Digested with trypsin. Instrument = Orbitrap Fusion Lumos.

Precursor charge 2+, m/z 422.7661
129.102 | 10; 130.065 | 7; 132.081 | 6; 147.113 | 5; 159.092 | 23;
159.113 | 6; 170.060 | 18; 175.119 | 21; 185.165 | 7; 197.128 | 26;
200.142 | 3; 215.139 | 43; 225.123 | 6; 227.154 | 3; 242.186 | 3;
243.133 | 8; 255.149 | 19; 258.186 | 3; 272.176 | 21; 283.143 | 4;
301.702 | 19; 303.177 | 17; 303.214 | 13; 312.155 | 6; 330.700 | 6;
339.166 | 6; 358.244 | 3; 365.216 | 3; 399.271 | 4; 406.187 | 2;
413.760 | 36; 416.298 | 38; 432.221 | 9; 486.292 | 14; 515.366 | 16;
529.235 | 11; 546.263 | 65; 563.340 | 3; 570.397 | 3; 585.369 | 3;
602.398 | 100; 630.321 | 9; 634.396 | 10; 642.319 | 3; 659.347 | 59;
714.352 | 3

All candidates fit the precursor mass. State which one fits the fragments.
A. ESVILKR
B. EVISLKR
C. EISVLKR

Choice C (EISVLKR). Compare the matched b and y ions: 4 for A, 4 for B and 9 for C.

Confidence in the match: 0.99
Peak labels: y1+ 175.119, a2+ 215.139, b2-H2O+ 225.123, internal-LK 242.186, b2+ 243.133, y4++ 258.186, y5++ 301.702, y2+ 303.214, b3-H2O+ 312.155, y6++ 358.244, y3-NH3+ 399.271, precursor-H2O++ 413.760, y3+ 416.298, y4+ 515.366, y5-NH3+ 585.369, y5+ 602.398